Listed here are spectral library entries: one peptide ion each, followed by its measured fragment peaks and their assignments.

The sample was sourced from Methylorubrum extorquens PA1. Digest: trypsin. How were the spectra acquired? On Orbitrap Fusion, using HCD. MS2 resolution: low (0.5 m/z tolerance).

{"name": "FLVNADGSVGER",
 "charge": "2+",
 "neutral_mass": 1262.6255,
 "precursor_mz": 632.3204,
 "peakList": [[120.08, 31], [147.24, 7], [186.08, 8], [197.15, 7], [201.08, 7], [233.22, 100, "a2"], [234.14, 10], [261.04, 87, "b2"], [262.04, 8], [360.43, 7], [361.16, 17, "y3"], [429.20, 6], [435.74, 8], [446.69, 6], [502.14, 7], [504.57, 8], [528.65, 7], [547.46, 9, "y5"], [571.41, 7], [580.10, 6], [589.23, 14], [604.34, 40, "y6"], [614.51, 20], [617.15, 7], [623.61, 9, "prec-H2O²⁺"], [680.72, 8], [719.44, 52, "y7"], [720.49, 10, "y7+i"], [756.11, 8], [790.43, 30, "y8"], [791.30, 7, "y8+i"], [800.49, 6], [817.26, 6], [841.85, 6], [858.64, 8], [887.39, 8, "y9-NH3"], [904.48, 61, "y9"], [905.42, 11, "y9+i"], [1003.44, 36, "y10"], [1004.59, 9, "y10+i"]]}
Probability correct: 99%